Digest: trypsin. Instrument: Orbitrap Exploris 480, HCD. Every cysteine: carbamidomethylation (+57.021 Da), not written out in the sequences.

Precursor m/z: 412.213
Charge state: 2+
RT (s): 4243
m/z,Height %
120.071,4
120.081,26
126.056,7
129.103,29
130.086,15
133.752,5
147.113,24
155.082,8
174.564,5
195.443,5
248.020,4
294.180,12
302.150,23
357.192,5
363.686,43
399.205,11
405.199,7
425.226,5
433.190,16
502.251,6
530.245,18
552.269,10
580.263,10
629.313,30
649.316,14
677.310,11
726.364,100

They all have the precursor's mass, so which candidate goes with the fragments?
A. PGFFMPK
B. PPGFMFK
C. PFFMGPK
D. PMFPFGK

Candidate B: PPGFMFK. Series b and y, matched ions: 7 for A, 9 for B, 5 for C and 4 for D.

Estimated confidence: almost certain
Marked peaks: imm F 120.081, y1-H2O 129.103, y1-NH3 130.086, y1 147.113, internal PG 155.082, y2 294.180, internal PGF 302.150, y6++ 363.686, b4 399.205, y3 425.226, internal PGFM 433.190, a5 502.251, b5 530.245, internal PGFMF 580.263, y5 629.313, a6 649.316, b6 677.310, y6 726.364